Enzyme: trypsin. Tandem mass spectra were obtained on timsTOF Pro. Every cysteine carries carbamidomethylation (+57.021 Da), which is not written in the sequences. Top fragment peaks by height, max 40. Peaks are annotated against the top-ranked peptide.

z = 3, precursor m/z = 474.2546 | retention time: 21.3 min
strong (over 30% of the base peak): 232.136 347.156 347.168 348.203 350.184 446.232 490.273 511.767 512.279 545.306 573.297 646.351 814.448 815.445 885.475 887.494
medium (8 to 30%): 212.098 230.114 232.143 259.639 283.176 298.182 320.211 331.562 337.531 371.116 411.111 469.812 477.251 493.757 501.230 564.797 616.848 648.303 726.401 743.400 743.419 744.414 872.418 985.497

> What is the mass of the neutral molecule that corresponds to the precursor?
1419.742 Da [(m/z − 1.00728) × 3].

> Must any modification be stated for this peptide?
No.

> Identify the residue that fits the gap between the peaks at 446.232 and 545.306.
The observed gap, 99.074, agrees with the residue mass of valine (V), 99.068.

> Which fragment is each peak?
232.143 -> y2 +GR | 347.168 -> y3 +D | 446.232 -> y4 +V | 545.306 -> y5 +V | 646.351 -> y6 +T | 743.400 -> y7 +P | 814.448 -> y8 +A | 885.475 -> y9 +A | 511.767 -> y10²⁺ +H | 616.848 -> y12²⁺ +PI | 259.639 -> b5-H2O²⁺ | 348.203 -> int. PIH | 815.445 -> y8+i

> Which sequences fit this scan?
STPIHAAPTVVDGR
Confidence in the match: firm